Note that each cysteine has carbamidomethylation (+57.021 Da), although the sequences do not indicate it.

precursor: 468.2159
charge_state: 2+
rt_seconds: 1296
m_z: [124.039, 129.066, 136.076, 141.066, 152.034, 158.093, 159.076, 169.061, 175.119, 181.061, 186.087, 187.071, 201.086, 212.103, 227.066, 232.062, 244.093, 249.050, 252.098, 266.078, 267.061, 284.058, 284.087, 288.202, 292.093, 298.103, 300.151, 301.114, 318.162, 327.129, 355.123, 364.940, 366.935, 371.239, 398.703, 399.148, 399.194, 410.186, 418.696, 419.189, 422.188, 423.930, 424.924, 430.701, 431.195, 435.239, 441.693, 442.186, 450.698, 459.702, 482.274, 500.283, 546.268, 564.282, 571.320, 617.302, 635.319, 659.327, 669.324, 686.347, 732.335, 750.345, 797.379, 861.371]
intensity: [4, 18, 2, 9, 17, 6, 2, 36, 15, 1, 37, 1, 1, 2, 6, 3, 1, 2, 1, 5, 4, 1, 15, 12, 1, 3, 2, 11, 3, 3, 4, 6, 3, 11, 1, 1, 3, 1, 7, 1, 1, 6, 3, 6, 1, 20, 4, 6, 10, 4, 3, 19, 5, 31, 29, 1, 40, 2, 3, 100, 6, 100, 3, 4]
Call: GQDAEM[+15.9949]LR, 0.99
Chemical formula: C36H62N12O15S; Calculated mass: 934.4178 Da; Bonds covered: 6 of 7; Source protein: Testis-specific Y-encoded-like protein 1 (TSPYL1, Q9H0U9); Species: Homo sapiens; Neutral mass: 934.417 Da
What each peak is: 750.345 (y6) | 686.347 (y6-64) | 635.319 (y5) | 186.087 (b2) | 169.061 (b2-17) | 564.282 (y4) | 571.320 (y5-64) | 435.239 (y3) | 500.283 (y4-64) | 284.087 (b3-17) | 175.119 (y1) | 288.202 (y2) | 371.239 (y3-64) | 301.114 (b3) | 430.701 (y7-18^2) | 732.335 (y6-18) | 158.093 (a2) | 546.268 (y4-18) | 459.702 (prec-17^2) | 355.123 (b4-17) | 861.371 (y7-17) | 318.162 (y5^2) | 159.076 (internal-DA-28) | 617.302 (y5-18) | 431.195 (y7-17^2) | 244.093 (internal-QD) | 187.071 (internal-DA) | 201.086 (internal-AE)

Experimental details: Sample source (organism): Homo sapiens. Protease: trypsin. Acquired with HCD fragmentation.